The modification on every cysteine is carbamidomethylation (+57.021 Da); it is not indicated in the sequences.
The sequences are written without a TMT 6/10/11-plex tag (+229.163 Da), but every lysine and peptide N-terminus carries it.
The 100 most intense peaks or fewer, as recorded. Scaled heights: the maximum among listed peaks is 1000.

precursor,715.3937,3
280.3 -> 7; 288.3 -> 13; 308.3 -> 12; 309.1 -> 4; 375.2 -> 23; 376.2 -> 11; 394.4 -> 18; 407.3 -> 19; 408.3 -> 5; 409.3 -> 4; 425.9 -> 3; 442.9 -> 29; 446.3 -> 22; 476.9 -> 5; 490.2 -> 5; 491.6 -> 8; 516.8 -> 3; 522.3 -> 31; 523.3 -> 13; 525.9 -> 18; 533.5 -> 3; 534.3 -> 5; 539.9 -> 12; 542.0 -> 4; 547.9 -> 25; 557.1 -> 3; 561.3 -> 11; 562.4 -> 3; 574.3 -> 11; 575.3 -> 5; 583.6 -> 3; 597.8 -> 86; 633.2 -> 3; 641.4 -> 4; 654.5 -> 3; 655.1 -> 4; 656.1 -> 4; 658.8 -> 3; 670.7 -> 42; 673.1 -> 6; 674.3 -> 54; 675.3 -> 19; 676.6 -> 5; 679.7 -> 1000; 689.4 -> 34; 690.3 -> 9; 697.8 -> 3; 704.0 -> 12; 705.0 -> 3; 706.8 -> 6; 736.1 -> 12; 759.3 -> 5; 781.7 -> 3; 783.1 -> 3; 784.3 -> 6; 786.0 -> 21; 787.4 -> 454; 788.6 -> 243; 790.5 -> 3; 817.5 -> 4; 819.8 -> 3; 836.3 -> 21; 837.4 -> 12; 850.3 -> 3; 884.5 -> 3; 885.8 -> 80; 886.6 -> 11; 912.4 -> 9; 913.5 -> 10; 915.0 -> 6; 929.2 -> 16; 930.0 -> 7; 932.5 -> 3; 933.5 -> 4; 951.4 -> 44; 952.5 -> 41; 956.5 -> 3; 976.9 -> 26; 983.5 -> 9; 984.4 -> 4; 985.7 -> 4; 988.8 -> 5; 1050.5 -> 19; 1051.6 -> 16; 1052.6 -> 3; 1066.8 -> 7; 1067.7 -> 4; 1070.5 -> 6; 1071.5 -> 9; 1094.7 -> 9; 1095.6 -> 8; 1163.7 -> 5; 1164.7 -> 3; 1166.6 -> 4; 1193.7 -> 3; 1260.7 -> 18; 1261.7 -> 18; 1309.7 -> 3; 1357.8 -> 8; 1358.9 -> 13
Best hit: EMALLPPIVDFDQASIR 99%
Modified residues: only the fixed ones
Elemental formula: C94[13C]4H159N22[15N]O28S
Backbone bonds with an ion: 10 of 16
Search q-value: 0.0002
Taxon: Paratrimastix pyriformis
Neutral mass: 2143.159 Da
Order not fixed by the main ion series: E1-L4, P7-I8, S15-R17
Peak labels: 375.2 -> y3 | 442.9 -> b6++ | 446.3 -> y4 | 547.9 -> b8++ | 597.8 -> b9++ | 674.3 -> b4 | 675.3 -> b4 M+1 | 679.7 -> y12++ | 689.4 -> y6 | 690.3 -> y6 M+1 | 786.0 -> b12++ | 787.4 -> b5 | 788.6 -> b5 M+1 | 836.3 -> y7 | 837.4 -> y7 M+1 | 885.8 -> b14++ | 951.4 -> y8

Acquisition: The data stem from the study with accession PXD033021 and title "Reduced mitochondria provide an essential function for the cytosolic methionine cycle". Material from Paratrimastix pyriformis was analysed. The sample: material: cells; tmt channels: differential centrifugation subcellular fractions (LOPIT). The sample was digested using trypsin. Peptides were fragmented with CID and the spectra were recorded on Orbitrap Fusion. Fragment m/z values are accurate only to about 0.5.